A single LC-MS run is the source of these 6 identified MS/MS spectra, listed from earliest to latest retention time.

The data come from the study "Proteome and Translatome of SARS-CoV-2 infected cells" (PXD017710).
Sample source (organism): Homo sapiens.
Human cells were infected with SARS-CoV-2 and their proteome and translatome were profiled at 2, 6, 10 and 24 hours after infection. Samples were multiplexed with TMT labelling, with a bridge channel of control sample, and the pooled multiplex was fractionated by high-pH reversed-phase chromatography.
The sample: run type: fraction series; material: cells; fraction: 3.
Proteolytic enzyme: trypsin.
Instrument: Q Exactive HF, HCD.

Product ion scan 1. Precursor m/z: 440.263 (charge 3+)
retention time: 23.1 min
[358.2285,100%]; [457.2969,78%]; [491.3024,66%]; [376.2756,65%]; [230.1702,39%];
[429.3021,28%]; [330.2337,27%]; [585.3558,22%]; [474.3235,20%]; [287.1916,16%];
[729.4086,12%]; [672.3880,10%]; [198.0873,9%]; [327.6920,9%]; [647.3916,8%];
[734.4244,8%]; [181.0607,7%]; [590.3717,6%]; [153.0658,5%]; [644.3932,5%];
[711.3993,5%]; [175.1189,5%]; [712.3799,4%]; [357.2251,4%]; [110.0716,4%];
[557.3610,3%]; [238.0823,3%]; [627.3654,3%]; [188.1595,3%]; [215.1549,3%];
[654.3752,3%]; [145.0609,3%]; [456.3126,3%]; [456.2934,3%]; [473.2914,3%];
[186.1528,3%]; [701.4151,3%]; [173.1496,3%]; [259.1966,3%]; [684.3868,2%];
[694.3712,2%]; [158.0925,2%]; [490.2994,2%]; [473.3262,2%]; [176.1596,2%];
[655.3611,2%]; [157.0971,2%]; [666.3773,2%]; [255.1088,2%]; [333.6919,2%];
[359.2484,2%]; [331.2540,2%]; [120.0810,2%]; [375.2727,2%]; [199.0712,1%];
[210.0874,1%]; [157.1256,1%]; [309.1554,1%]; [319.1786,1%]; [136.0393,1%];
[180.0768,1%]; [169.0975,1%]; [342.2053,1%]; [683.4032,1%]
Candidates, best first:
#1 [+229.1629]-GAVQSGVDK[+229.1629] - 0.99
Modifications: a TMT 6/10/11-plex tag on the N-terminus and a TMT 6/10/11-plex tag on K9; Theoretical neutral mass: 1317.7658 Da; Bonds covered: 8 of 8
Peak assignments:
376.2756 y1
491.3024 y2
590.3717 y3
647.3916 y4
734.4244 y5
287.1916 b1
358.2285 b2
457.2969 b3
585.3558 b4
672.3880 b5
729.4086 b6
359.2484 y1-NH3
473.2914 y2-H2O
654.3752 b5-H2O
655.3611 b5-NH3
711.3993 b6-H2O
712.3799 b6-NH3
259.1966 a1
330.2337 a2
429.3021 a3
557.3610 a4
644.3932 a5
701.4151 a6
145.0609 internal-SG
157.0971 internal-GV
230.1702 tag ion

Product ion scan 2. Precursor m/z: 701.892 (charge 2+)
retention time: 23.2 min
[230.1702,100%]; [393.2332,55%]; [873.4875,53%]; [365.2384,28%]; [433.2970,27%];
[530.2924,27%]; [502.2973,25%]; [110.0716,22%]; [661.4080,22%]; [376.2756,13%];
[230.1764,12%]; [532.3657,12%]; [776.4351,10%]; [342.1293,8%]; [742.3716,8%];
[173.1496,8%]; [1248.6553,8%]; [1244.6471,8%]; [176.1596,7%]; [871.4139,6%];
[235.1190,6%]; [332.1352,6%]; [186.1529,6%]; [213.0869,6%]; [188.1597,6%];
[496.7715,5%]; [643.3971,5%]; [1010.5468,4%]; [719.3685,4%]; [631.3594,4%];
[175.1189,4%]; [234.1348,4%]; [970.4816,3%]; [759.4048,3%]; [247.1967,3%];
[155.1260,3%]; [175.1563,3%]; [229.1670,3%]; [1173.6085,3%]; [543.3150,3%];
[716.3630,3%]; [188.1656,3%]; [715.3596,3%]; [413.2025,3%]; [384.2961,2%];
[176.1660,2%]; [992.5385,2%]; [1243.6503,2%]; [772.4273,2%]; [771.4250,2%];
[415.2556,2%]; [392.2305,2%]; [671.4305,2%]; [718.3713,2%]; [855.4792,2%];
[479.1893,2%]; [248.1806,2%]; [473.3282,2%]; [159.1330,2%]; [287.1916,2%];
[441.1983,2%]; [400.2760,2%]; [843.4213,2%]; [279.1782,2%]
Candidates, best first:
#1 [+229.1629]-YHPDEVGK[+229.1629] - 0.99
Modifications: a TMT 6/10/11-plex tag on the N-terminus and a TMT 6/10/11-plex tag on K8; Theoretical neutral mass: 1401.7658 Da; Bonds covered: 7 of 7
Peak assignments:
376.2756 y1
433.2970 y2
532.3657 y3
661.4080 y4
776.4351 y5
873.4875 y6
1010.5468 y7
393.2332 b1
530.2924 b2
742.3716 b4
871.4139 b5
970.4816 b6
643.3971 y4-H2O
759.4048 y5-NH3
855.4792 y6-H2O
992.5385 y7-H2O
496.7715 y7-H2O++
365.2384 a1
502.2973 a2
843.4213 a5
213.0869 internal-PD
235.1190 internal-HP
342.1293 internal-PDE
441.1983 internal-PDEV
479.1893 internal-HPDE
110.0716 immonium H
230.1702 tag ion

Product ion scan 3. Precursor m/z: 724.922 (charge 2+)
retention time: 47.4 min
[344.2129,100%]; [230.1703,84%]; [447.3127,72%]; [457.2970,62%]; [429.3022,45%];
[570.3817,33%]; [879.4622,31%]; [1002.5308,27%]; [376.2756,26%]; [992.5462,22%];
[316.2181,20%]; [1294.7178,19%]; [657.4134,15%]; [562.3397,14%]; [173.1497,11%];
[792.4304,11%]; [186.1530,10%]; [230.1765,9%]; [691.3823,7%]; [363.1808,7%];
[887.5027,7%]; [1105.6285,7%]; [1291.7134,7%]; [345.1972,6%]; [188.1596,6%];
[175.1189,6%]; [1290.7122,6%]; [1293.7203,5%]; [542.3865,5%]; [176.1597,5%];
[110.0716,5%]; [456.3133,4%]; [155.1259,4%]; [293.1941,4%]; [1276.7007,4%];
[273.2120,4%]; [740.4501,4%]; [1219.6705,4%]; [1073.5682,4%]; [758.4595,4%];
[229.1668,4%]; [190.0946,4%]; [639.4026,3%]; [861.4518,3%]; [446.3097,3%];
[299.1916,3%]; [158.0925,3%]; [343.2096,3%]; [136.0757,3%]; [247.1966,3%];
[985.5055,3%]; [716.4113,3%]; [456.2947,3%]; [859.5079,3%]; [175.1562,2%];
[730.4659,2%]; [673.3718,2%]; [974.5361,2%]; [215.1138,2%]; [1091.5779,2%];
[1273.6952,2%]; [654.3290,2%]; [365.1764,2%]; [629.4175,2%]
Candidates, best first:
#1 [+229.1629]-NIISTEDAK[+229.1629] - 0.99
Modifications: a TMT 6/10/11-plex tag on the N-terminus and a TMT 6/10/11-plex tag on K9; Theoretical neutral mass: 1447.8288 Da; Bonds covered: 8 of 8
Peak assignments:
376.2756 y1
447.3127 y2
562.3397 y3
691.3823 y4
792.4304 y5
879.4622 y6
992.5462 y7
1105.6285 y8
344.2129 b1
457.2970 b2
570.3817 b3
657.4134 b4
758.4595 b5
887.5027 b6
1002.5308 b7
1073.5682 b8
673.3718 y4-H2O
861.4518 y6-H2O
974.5361 y7-H2O
639.4026 b4-H2O
740.4501 b5-H2O
985.5055 b7-NH3
316.2181 a1
429.3022 a2
542.3865 a3
629.4175 a4
730.4659 a5
859.5079 a6
716.4113 prec-NH3++
230.1703 tag ion

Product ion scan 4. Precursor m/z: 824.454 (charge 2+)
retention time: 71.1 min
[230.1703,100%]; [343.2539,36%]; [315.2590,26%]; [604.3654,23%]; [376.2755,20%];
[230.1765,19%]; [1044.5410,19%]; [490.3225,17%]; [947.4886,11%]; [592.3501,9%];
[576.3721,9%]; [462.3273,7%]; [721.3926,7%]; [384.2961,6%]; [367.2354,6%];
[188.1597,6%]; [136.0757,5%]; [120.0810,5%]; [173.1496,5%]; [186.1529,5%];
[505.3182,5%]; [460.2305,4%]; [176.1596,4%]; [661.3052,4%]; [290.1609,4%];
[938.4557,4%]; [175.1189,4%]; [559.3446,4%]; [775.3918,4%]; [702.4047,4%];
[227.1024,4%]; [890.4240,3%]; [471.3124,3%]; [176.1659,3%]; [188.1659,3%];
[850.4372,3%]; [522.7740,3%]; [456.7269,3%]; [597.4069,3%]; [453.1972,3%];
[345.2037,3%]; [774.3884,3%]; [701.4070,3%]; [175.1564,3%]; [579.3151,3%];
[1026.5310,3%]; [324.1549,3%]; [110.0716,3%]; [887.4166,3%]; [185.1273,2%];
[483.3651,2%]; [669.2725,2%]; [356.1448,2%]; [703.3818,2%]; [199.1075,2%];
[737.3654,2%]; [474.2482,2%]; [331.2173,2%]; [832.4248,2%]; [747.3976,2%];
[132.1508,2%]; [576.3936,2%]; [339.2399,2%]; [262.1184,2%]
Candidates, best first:
#1 [+229.1629]-LFNPPEESEK[+229.1629] - 0.99
Modifications: a TMT 6/10/11-plex tag on the N-terminus and a TMT 6/10/11-plex tag on K10; Theoretical neutral mass: 1646.8921 Da; Bonds covered: 9 of 9
Peak assignments:
376.2755 y1
505.3182 y2
592.3501 y3
721.3926 y4
850.4372 y5
947.4886 y6
474.2482 y6++
1044.5410 y7
522.7740 y7++
343.2539 b1
490.3225 b2
604.3654 b3
703.3818 y4-H2O
832.4248 y5-H2O
1026.5310 y7-H2O
315.2590 a1
462.3273 a2
576.3721 a3
199.1075 internal-PE-CO
227.1024 internal-PE
262.1184 internal-FN
324.1549 internal-PPE
356.1448 internal-PEE
453.1972 internal-PPEE
669.2725 internal-PPEESE
120.0810 immonium F
230.1703 tag ion

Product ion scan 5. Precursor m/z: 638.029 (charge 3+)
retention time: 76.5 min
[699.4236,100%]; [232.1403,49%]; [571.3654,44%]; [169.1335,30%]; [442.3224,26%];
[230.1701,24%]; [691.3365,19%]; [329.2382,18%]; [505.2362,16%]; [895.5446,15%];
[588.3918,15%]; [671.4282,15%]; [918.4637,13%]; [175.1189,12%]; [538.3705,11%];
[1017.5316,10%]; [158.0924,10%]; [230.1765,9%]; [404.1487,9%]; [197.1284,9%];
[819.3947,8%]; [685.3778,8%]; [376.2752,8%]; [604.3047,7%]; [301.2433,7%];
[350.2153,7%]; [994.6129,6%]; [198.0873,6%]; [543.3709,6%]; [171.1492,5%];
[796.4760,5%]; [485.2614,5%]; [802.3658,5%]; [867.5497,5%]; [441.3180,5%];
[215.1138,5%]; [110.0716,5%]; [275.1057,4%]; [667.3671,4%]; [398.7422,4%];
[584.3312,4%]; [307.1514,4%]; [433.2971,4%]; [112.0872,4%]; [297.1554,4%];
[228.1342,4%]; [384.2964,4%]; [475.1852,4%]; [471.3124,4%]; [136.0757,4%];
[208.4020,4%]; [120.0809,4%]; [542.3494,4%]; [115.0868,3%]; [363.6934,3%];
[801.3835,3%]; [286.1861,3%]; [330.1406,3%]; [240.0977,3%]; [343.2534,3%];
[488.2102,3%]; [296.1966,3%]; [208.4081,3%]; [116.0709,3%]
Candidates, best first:
#1 [+229.1629]-VLEQPVVVQSVGTDGR - 0.99
Modifications: a TMT 6/10/11-plex tag on the N-terminus; Theoretical neutral mass: 1911.0628 Da; Bonds covered: 13 of 15
Peak assignments:
175.1189 y1
232.1403 y2
505.2362 y5
604.3047 y6
691.3365 y7
819.3947 y8
918.4637 y9
1017.5316 y10
329.2382 b1
442.3224 b2
571.3654 b3
699.4236 b4
796.4760 b5
895.5446 b6
994.6129 b7
158.0924 y1-NH3
215.1138 y2-NH3
330.1406 y3-NH3
488.2102 y5-NH3
801.3835 y8-H2O
802.3658 y8-NH3
301.2433 a1
543.3709 a3
671.4282 a4
867.5497 a6
169.1335 internal-PV-CO
197.1284 internal-PV
228.1342 internal-VQ
296.1966 internal-PVV
112.0872 immonium R-NH3
230.1701 tag ion

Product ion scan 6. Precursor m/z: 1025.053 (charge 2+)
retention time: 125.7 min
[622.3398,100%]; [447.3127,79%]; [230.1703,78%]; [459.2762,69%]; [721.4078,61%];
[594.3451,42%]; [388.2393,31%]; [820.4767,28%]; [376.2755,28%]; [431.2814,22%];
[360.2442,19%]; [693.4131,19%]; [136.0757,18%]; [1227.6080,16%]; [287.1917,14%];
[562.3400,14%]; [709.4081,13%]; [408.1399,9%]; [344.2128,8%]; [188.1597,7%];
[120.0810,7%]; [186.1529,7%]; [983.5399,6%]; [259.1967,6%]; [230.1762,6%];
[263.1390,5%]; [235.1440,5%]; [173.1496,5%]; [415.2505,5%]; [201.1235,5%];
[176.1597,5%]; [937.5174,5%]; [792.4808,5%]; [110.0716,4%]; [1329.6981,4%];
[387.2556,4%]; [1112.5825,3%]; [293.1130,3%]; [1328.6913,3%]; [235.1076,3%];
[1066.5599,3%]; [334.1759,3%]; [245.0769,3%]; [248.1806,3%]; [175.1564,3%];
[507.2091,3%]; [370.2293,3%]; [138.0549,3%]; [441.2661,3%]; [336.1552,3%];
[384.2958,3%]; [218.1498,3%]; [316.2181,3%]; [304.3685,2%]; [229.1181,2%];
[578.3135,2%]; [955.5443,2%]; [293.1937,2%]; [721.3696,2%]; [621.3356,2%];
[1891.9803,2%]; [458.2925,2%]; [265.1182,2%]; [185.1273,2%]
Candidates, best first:
#1 [+229.1629]-GTAYVVYEDIFDAK[+229.1629] - 0.99
Modifications: a TMT 6/10/11-plex tag on the N-terminus and a TMT 6/10/11-plex tag on K14; Theoretical neutral mass: 2048.0872 Da; Bonds covered: 13 of 13
Peak assignments:
376.2755 y1
447.3127 y2
562.3400 y3
709.4081 y4
937.5174 y6
1066.5599 y7
1328.6913 y9
287.1917 b1
388.2393 b2
459.2762 b3
622.3398 b4
721.4078 b5
820.4767 b6
983.5399 b7
1112.5825 b8
1227.6080 b9
370.2293 b2-H2O
441.2661 b3-H2O
259.1967 a1
360.2442 a2
431.2814 a3
594.3451 a4
693.4131 a5
792.4808 a6
955.5443 a7
201.1235 internal-DI-CO
229.1181 internal-DI
235.1076 internal-AY
235.1440 internal-YV-CO
245.0769 internal-ED
263.1390 internal-YV
265.1182 internal-YE-CO
293.1130 internal-YE
334.1759 internal-AYV
336.1552 internal-TAY
408.1399 internal-YED
507.2091 internal-VYED
120.0810 immonium F
136.0757 immonium Y
230.1703 tag ion
1329.6981 y9 M+1